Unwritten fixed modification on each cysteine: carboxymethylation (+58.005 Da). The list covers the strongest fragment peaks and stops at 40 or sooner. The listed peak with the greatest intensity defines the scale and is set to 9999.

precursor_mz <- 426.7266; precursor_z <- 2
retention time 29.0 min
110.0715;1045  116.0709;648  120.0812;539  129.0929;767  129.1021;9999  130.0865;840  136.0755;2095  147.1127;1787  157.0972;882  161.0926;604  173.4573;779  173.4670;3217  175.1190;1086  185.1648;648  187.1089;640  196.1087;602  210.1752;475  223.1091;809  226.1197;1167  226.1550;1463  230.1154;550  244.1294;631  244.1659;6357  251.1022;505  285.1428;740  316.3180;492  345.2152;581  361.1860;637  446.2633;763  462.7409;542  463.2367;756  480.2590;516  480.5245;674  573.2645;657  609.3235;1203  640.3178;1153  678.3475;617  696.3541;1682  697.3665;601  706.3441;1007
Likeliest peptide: (fo)-KSYTTPK
Confidence: 90%
Could also be: nothing close
Modified residues: formylation on the N-terminus
Elemental formula: C38H61N9O13
Theoretical neutral mass: 851.4389 Da
Error: -0.3 ppm
Share of listed intensity explained: 64%
Protein match: Ubiquitin-ribosomal protein eS31 fusion protein (RPS27A, P62979)
Species: Homo sapiens
Neutral mass: 851.439 Da
Ions assigned:
129.1021 a1
130.0865 y1-NH3
136.0755 imm. Y
147.1127 y1
157.0972 b1
223.1091 internal-SY-CO
226.1197 b2-H2O
226.1550 y2-H2O
244.1294 b2
244.1659 y2
251.1022 internal-SY
345.2152 y3
446.2633 y4
609.3235 y5
678.3475 y6-H2O
696.3541 y6
706.3441 b6

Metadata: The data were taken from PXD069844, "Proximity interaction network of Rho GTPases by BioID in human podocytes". The specimen is from Homo sapiens. Recorded for this sample: material: immortalized podocytes, streptavidin pulldown; treatment: BioID bait Rac1; genotype: nucleotide-free mutant. The proteins were cleaved with trypsin. The instrument in this experiment was Orbitrap Fusion.